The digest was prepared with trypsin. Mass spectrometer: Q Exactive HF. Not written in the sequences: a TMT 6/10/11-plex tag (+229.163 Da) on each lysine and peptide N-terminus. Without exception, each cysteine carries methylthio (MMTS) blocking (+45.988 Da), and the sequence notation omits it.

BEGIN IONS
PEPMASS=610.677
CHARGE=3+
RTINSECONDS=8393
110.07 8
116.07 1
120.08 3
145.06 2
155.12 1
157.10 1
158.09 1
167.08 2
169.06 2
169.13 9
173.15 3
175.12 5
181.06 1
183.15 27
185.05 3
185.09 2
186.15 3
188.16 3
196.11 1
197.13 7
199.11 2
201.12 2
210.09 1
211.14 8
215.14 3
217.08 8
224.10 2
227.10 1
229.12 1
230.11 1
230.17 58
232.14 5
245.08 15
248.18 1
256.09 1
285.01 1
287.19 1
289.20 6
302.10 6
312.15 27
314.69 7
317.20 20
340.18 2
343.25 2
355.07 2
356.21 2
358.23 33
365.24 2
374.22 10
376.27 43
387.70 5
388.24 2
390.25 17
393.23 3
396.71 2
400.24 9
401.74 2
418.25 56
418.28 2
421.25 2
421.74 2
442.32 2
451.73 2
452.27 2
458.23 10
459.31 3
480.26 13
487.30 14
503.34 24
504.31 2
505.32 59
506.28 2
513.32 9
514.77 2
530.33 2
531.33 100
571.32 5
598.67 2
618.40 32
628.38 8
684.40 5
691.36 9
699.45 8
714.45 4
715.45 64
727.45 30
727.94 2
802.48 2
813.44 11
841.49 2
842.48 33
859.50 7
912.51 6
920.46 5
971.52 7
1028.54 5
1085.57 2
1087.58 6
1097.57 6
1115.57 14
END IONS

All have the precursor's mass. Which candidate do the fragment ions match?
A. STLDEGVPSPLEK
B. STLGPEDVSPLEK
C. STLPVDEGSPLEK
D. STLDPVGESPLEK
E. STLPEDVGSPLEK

C
Per candidate, the matched b and y ions number 12 for A, 12 for B, 17 for C, 13 for D and 15 for E.

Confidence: firm, 99%
Annotated peaks: 145.06 -> internal GS | 157.10 -> internal SP-CO | 167.08 -> internal SP-H2O | 169.13 -> internal PV-CO | 183.15 -> internal LP-CO | 185.09 -> internal SP | 197.13 -> internal PV | 211.14 -> internal LP | 215.14 -> internal TL | 217.08 -> internal DE-CO | 230.17 -> tag ion | 245.08 -> internal DE | 289.20 -> a1 | 302.10 -> internal DEG | 312.15 -> internal PVD | 317.20 -> b1 | 340.18 -> internal PLE | 358.23 -> y4++ | 376.27 -> y1 | 390.25 -> a2 | 393.23 -> y5-NH3++ | 400.24 -> b2-H2O | 401.74 -> y5++ | 418.25 -> b2 | 421.25 -> y6-H2O++ | 421.74 -> y6-NH3++ | 487.30 -> y2-H2O | 503.34 -> a3 | 505.32 -> y2 | 513.32 -> b3-H2O | 531.33 -> b3 | 618.40 -> y3 | 628.38 -> b4 | 699.45 -> a5 | 715.45 -> y4 | 727.45 -> b5 | 802.48 -> y5 | 841.49 -> y6-H2O | 842.48 -> b6 | 859.50 -> y6 | 971.52 -> b7 | 1028.54 -> b8 | 1085.57 -> y8-H2O | 1087.58 -> a9 | 1097.57 -> b9-H2O | 1115.57 -> b9